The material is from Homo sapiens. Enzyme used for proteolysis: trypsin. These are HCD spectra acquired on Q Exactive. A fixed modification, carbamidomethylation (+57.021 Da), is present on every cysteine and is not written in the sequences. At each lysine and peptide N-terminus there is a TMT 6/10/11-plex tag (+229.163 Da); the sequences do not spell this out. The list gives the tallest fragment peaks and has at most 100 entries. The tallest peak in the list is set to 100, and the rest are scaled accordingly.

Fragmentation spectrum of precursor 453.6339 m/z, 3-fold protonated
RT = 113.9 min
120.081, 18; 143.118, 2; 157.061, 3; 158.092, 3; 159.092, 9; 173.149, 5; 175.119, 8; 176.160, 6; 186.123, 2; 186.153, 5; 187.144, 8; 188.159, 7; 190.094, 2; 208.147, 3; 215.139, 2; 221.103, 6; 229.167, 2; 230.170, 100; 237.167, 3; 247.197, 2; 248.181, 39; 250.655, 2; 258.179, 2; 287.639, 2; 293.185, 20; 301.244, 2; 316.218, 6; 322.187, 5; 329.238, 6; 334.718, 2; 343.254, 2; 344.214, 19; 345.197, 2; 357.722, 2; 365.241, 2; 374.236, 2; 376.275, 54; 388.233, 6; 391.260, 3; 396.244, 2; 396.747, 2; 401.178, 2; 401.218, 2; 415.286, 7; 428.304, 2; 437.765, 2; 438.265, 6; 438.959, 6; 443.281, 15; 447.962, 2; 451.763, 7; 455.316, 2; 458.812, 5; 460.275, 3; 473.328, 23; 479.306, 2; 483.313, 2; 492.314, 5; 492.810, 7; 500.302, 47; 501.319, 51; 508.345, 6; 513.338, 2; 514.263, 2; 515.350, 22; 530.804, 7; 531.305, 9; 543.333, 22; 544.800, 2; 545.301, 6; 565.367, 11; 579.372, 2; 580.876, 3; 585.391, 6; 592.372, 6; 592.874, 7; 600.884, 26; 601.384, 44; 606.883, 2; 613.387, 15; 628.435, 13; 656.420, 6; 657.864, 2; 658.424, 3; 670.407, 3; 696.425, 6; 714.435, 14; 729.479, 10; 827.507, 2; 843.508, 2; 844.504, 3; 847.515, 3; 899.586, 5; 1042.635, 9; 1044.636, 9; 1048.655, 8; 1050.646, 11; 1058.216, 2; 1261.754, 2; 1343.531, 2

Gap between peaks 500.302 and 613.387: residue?
Between the peaks lies a gap of 113.085, matching leucine or isoleucine (L/I), for which the residue mass is 113.084.

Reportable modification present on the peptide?
No, none to report.

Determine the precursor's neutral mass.
Subtract 1.00728 from the m/z and multiply the result by 3: 1357.880 Da.

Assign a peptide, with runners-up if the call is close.
NVGLTLRK (0.99)

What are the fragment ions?
230.170 = whole tag; 376.275 = y1; 500.302 = b3; 515.350 = y2-NH3; 344.214 = b1; 613.387 = b4; 443.281 = b2; 714.435 = b5; 628.435 = y3-NH3; 729.479 = y4-NH3; 415.286 = a2; 585.391 = a4; 508.345 = y7(2+); 316.218 = a1; 696.425 = b5-H2O; 492.314 = b7(2+); 458.812 = y6(2+); 899.586 = y6-NH3; 447.962 = prec-NH3(3+); 483.313 = b7-H2O(2+); 258.179 = y2-NH3(2+); 365.241 = y4-NH3(2+)

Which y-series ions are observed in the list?
y1, y6 and y7.

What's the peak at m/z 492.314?
Peak at m/z 492.314, assigned b7(2+): the first 7 residues (NVGLTLR), charge 2+.

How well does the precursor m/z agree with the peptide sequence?
Against the calculated m/z of 453.6343, the error is -0.9 ppm.

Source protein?
Protein-tyrosine kinase 2-beta (PTK2B, Q14289), residues 912 to 919.